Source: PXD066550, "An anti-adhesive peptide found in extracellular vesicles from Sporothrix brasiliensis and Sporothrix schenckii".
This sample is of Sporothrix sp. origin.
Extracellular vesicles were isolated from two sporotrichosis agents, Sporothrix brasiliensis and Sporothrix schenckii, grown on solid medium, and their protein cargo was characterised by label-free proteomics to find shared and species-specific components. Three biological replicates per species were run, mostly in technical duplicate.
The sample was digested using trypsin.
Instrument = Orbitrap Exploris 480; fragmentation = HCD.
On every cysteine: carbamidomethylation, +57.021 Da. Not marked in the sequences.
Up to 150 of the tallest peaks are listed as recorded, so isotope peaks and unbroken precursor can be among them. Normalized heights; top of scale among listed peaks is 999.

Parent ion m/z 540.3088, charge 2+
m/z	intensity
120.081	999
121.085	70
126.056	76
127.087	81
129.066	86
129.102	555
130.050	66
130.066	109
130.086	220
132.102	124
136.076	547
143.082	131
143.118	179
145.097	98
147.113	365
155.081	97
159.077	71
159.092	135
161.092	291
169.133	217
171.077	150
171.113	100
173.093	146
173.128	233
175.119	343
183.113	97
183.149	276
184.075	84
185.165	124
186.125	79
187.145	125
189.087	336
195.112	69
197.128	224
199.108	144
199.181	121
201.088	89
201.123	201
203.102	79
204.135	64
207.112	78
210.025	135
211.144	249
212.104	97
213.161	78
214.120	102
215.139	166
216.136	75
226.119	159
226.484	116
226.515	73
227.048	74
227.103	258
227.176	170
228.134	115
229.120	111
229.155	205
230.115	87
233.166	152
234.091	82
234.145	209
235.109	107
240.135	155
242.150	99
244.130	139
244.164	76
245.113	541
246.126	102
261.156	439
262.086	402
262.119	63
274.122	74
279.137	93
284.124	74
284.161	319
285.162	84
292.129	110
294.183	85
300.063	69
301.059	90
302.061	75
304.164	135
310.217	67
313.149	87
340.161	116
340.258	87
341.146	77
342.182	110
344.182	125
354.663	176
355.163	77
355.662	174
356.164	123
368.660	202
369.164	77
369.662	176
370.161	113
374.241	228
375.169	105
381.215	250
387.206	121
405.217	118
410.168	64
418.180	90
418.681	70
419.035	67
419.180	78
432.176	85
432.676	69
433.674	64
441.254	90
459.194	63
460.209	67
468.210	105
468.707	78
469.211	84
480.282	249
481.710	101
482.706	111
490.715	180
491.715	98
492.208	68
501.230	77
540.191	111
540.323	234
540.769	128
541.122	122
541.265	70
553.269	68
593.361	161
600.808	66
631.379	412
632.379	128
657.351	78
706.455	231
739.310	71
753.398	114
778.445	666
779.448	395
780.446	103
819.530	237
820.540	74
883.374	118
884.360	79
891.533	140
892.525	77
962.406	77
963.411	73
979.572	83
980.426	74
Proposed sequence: TSIFGSLIGGK (80%); alternatively TSIFGSLLGGK (15%)
Leucine and isoleucine cannot be told apart here.
Precursor neutral mass: 1078.603 Da
Assigned peaks, taking the likeliest candidate: imm F at 120.081 | imm F isotope at 121.085 | y1-H2O at 129.102 | y1-NH3 at 130.086 | y1 at 147.113 | a2 at 161.092 | b2-H2O at 171.077 | y2-H2O at 186.125 | b2 at 189.087 | y2 at 204.135 | internal IGG at 228.134 | y3-NH3 at 244.130 | y5++ at 244.164 | y3 at 261.156 | b3-H2O at 284.161 | b3-H2O isotope at 285.162 | internal FGS at 292.129 | y4 at 374.241 | y8-NH3++ at 381.215 | internal SIFG at 405.217 | y7 at 631.379 | y7 isotope at 632.379 | y8 at 778.445 | y8 isotope at 779.448 | y8 2nd isotope at 780.446 | y9 at 891.533